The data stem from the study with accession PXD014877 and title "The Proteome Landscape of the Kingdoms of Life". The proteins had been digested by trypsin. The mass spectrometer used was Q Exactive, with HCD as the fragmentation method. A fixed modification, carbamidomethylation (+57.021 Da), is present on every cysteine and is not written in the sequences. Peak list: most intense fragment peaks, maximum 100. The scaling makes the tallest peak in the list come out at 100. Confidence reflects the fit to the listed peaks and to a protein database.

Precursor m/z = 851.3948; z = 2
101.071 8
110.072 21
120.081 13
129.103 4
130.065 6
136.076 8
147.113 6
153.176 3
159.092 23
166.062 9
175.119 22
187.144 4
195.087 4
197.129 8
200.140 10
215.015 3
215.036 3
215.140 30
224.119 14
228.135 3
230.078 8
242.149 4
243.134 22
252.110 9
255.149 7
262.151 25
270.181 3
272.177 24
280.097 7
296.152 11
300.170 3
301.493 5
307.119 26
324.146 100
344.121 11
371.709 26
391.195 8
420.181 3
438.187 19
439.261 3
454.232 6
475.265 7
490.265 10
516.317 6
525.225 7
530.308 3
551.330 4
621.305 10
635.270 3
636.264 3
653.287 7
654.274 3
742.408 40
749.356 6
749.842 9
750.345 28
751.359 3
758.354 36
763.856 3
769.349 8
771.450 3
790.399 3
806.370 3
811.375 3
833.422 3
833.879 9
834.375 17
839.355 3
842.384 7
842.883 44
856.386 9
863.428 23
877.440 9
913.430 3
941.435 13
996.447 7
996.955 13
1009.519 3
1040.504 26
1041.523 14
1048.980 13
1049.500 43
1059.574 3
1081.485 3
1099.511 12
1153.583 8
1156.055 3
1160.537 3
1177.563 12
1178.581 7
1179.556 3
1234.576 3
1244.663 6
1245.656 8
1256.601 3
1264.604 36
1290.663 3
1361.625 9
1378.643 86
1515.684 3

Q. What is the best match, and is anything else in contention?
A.
1) WHNSQWLEMVESR (99%)

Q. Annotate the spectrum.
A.
324.15 b2
1378.64 y11
842.88 precursor-NH3++
1049.50 y8
758.35 y12++
1264.60 y10
215.14 internal LE-CO
750.35 y6
262.15 y2
272.18 internal WL-CO
863.43 y7
159.09 immonium W
243.13 internal LE
175.12 y1
110.07 immonium H
438.19 b3
1177.56 y9
296.15 a2
490.27 y4
621.31 y5
252.11 internal HN
749.84 y12-NH3++
1361.63 y11-NH3
391.20 y3
101.07 immonium Q
525.23 b4
653.29 b5
842.38 precursor-H2O++
749.36 y12-H2O++
300.17 internal WL
1160.54 y9-NH3
1515.68 y12
636.26 b5-NH3
420.18 b6++
839.36 b6
635.27 b5-H2O
1081.49 b8

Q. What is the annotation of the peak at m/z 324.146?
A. The ion b2 gives the peak at m/z 324.146; it corresponds to the first 2 residues (WH), charge 1+.